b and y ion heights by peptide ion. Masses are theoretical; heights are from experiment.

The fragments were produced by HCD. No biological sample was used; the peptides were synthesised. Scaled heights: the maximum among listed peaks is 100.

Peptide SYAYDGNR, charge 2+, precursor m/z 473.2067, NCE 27
175.119 6 y1
251.103 37 b2
322.140 13 b3
346.183 16 y3
461.210 21 y4
624.274 39 y5
695.311 100 y6

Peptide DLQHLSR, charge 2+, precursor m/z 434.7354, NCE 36
175.119 38 y1
229.118 17 b2
256.651 39 y4^2+
262.151 53 y2
320.680 1 y5^2+
357.177 2 b3
375.235 80 y3
377.222 3 y6^2+
512.294 100 y4
607.320 2 b5
640.353 47 y5
753.437 1 y6

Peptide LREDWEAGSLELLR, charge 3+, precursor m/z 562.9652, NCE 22
175.119 10 y1
270.192 3 b2
288.203 17 y2
322.211 17 y5^2+
350.674 13 b5^2+
365.727 13 y6^2+
394.237 14 y7^2+
401.287 30 y3
415.196 45 b6^2+
429.756 23 y8^2+
450.714 37 b7^2+
479.225 18 b8^2+
522.741 20 b9^2+
530.330 100 y4
579.283 5 b10^2+
643.414 47 y5
643.804 12 b11^2+
700.341 41 b5
700.346 41 b12^2+
730.446 34 y6
756.888 1 b13^2+
787.467 91 y7
829.384 74 b6
858.504 52 y8
900.421 30 b7
957.442 17 b8
987.547 1 y9
1044.474 21 b9
1157.559 2 b10